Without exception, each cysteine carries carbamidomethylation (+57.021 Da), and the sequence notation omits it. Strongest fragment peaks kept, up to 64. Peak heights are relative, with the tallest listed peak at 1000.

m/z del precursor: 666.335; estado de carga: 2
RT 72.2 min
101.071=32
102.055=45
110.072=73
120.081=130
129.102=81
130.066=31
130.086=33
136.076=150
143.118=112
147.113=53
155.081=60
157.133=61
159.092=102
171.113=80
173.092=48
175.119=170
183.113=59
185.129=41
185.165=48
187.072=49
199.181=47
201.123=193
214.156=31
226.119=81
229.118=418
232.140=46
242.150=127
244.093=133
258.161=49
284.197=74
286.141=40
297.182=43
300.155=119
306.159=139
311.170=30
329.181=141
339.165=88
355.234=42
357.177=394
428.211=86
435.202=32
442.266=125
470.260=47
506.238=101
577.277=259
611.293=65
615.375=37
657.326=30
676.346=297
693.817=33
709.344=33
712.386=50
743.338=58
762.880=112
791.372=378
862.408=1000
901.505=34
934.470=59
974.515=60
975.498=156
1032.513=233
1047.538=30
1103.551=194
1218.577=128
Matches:
1. IDAGIADVAAQ[+0.9840]MR (99%)
Elemental formula: C55H94N16O20S
Calculated monoisotopic mass: 1330.6551 Da
Matched intensity: 72%
Order not shown by the fragments: none
Annotated peaks:
143.118,internal GI-CO
157.133,internal IA-CO
171.113,internal GI
175.119,y1
185.129,internal IA
187.072,internal DA
201.123,a2
229.118,b2
242.150,internal AGI
244.093,internal DAG
286.141,internal ADV
300.155,b3
306.159,y2
329.181,a4
339.165,b4-H2O
357.177,b4
435.202,y3
442.266,a5
470.260,b5
506.238,y4
577.277,y5
657.326,prec-H2O^2
676.346,y6
791.372,y7
862.408,y8
975.498,y9
1032.513,y10
1103.551,y11
1218.577,y12

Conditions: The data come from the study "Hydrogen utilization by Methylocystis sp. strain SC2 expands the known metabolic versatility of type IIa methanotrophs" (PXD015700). Taxonomy: Methylocystis hydrogenophila. Recorded for this sample: strain: SC2; material: cells. The digesting enzyme was trypsin. Acquired on Q Exactive.